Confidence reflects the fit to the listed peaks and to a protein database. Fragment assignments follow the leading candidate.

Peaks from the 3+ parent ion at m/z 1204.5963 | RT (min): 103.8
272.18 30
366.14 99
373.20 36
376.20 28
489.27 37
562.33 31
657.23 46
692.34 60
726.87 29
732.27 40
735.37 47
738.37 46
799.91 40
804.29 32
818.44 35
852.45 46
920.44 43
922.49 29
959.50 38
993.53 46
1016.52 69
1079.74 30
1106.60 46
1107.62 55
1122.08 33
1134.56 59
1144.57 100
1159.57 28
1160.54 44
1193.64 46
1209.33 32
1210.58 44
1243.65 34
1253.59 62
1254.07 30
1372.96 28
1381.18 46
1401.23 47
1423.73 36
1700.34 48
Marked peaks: y6+ = 692.34, y9+ +PAV = 959.50, y10+ +G = 1016.52, y11+ +Q = 1144.57, y12+ +V = 1243.65, y14++ +PE = 735.37, y21++ = 1159.57, y23++ +ST = 1253.59, y26++ +AAL = 1381.18, y32++ = 1700.34, b7+ = 738.37, b9+ +IA = 922.49, b10+ +A = 993.53, b11+ +L = 1106.60, b12+ +S = 1193.64, y14-NH3++ = 726.87, b14-H2O+ = 1423.73
Likeliest peptide: [Acetyl]-AVPVEEAIAALSTFSLEDEQPEVQGPAVMVSAER (very likely)
Chemical formula: C157H251N39O56S
Monoisotopic mass: 3610.7713 Da
Precursor mass error: -1.2 ppm
Explained intensity: 46%
Backbone bonds with an ion: 14 of 33
Observed mass: 3610.767 Da
Residues whose order the peaks leave open: A1-V2, P3-A7, F14-Q20, P21-E22, P26-V28, M29-R34

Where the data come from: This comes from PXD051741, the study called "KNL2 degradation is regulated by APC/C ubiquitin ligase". The specimen is from Arabidopsis thaliana. Experimental condition: extract: IgG bead affinity purification, in-gel tryptic digest. Proteins were digested with trypsin. Tandem mass spectra were obtained on maXis.